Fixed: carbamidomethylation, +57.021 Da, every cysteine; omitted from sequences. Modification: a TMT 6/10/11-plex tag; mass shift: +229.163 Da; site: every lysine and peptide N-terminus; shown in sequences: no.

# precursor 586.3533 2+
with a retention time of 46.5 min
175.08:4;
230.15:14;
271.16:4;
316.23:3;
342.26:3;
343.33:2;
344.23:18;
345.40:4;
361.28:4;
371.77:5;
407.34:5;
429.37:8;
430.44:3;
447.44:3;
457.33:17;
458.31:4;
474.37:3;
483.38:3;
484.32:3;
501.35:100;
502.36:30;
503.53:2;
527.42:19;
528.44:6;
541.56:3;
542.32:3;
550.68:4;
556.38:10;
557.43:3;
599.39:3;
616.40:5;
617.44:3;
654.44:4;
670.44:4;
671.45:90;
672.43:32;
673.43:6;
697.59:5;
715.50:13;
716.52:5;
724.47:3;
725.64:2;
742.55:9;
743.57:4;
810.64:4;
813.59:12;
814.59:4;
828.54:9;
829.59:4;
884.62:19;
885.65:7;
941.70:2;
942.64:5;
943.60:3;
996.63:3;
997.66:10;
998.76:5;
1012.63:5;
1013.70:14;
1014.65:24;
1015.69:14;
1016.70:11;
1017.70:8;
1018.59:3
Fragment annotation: 175.08 = y1 +R; 501.35 = y5; 616.40 = y6 +D; 715.50 = y7 +V; 828.54 = y8 +I; 344.23 = b1 +N; 457.33 = b2 +I; 556.38 = b3 +V; 671.45 = b4 +D; 742.55 = b5 +A; 813.59 = b6 +A; 884.62 = b7 +A; 997.66 = b8 +L; 271.16 = y2-NH3; 342.26 = y3-NH3; 483.38 = y5-H2O; 484.32 = y5-NH3; 599.39 = y6-NH3; 810.64 = y8-H2O; 654.44 = b4-NH3; 724.47 = b5-H2O; 316.23 = a1; 429.37 = a2; 458.31 = b2 M+1; 502.36 = y5 M+1; 557.43 = b3 M+1; 672.43 = b4 M+1; 716.52 = y7 M+1; 743.57 = b5 M+1; 814.59 = b6 M+1; 829.59 = y8 M+1; 885.65 = b7 M+1; 998.76 = b8 M+1
Top hit: NIVDAAALR 99%
Modified residues: only the fixed ones; Molecular formula: C48[13C]4H91N14[15N]O15; Mass error: -0.3 ppm; Matched intensity: 70%; Cleavages seen: 8 of 8; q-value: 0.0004

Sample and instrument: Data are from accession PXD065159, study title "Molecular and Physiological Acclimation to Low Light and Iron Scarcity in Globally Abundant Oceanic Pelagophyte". Taxonomy: Pelagomonas calceolata. Conditions of this sample: strain: CCMP1756; material: cells; medium: Aquil synthetic seawater; mixed conditions: iron replete, deplete and resupply at high and low light, day and night, plus pooled reference; fraction: 9. Protein digestion was performed with trypsin. MS instrument: LTQ Orbitrap Velos | fragmentation: CID. Expect fragment mass errors of up to 0.5 m/z.